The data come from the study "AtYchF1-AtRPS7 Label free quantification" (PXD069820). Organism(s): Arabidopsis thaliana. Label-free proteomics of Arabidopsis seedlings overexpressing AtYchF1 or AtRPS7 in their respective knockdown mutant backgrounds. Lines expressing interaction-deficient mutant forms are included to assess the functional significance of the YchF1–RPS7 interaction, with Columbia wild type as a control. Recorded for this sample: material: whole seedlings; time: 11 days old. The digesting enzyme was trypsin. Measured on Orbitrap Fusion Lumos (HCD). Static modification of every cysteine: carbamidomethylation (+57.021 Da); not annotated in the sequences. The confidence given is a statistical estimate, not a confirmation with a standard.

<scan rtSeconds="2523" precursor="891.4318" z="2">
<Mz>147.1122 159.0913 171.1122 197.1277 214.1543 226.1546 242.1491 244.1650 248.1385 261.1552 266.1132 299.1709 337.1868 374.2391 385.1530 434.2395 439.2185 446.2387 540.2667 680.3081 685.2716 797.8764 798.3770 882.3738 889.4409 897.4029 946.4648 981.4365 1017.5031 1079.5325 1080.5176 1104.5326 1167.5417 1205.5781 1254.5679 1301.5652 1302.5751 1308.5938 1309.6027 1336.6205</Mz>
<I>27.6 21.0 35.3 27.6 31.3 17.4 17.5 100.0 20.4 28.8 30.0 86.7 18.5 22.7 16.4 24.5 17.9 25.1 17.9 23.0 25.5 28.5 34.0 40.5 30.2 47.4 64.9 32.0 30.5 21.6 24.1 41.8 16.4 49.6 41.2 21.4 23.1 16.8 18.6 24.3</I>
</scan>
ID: GIQFMTSAGPCTSSIPK 99%
Elemental formula: C76H124N20O25S2 | Monoisotopic mass: 1780.8488 Da | Error: +0.1 ppm | Matched intensity: 47% | Backbone bonds with an ion: 10 of 16 | From protein: Nucleic acid-binding, OB-fold-like protein (At2g40660, Q93VB0) | Taxon: Arabidopsis thaliana
Assignments:
| m/z | ion |
|---|---|
| 147.1122 | y1 +K |
| 244.1650 | y2 +P |
| 889.4409 | y8 |
| 946.4648 | y9 +G |
| 1017.5031 | y10 +A |
| 1104.5326 | y11 +S |
| 1205.5781 | y12 +T |
| 1336.6205 | y13 +M |
| 171.1122 | b2 +GI |
| 299.1709 | b3 +Q |
| 446.2387 | b4 +F |
| 226.1546 | y2-18 |
| 214.1543 | internal-IQ-28 |
| 242.1491 | internal-IQ |